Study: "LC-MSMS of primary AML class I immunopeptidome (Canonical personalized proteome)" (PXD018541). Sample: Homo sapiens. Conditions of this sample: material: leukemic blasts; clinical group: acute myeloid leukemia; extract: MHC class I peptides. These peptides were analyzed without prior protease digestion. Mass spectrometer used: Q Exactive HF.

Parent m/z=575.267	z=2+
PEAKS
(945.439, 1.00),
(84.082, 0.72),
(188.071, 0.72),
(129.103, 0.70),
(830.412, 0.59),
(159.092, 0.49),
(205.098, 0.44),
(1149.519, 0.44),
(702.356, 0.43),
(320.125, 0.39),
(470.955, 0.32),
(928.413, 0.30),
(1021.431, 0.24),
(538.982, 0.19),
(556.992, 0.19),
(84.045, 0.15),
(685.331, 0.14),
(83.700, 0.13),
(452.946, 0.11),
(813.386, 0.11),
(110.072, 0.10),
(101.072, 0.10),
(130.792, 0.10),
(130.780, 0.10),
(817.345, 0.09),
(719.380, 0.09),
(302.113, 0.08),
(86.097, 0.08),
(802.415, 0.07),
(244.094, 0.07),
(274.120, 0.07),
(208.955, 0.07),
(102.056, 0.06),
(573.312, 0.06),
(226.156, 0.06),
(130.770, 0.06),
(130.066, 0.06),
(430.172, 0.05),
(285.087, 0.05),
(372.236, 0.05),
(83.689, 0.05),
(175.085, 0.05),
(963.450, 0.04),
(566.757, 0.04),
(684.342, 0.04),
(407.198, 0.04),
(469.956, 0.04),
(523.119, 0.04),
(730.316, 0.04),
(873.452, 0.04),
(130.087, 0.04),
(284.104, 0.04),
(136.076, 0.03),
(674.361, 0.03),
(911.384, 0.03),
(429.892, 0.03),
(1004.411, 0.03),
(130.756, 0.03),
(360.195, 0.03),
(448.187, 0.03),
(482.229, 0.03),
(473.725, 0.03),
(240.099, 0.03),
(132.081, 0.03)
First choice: KSRGSGEQDW - 99%
Modified residues: none | Calculated mass: 1148.5210 Da | Explained intensity: 57% | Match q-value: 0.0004 | Order taken from the database: S2-R3, G4-G6
Marked peaks: 84.05: imm(E-H2O) | 84.08: imm(K-NH3) | 101.07: imm(Q) | 102.06: imm(E) | 159.09: imm(W) | 205.10: y1 | 244.09: internal QD | 302.11: y2-H2O | 320.13: y2 | 372.24: b3 | 407.20: b8-NH3 2+ | 430.17: y3-H2O | 448.19: y3 | 566.76: precursor-NH3 2+ | 573.31: b6 | 674.36: a7 | 684.34: b7-H2O | 685.33: b7-NH3 | 702.36: b7 | 802.42: a8 | 813.39: b8-NH3 | 830.41: b8 | 928.41: b9-NH3 | 945.44: b9 | 1004.41: y9-NH3 | 1021.43: y9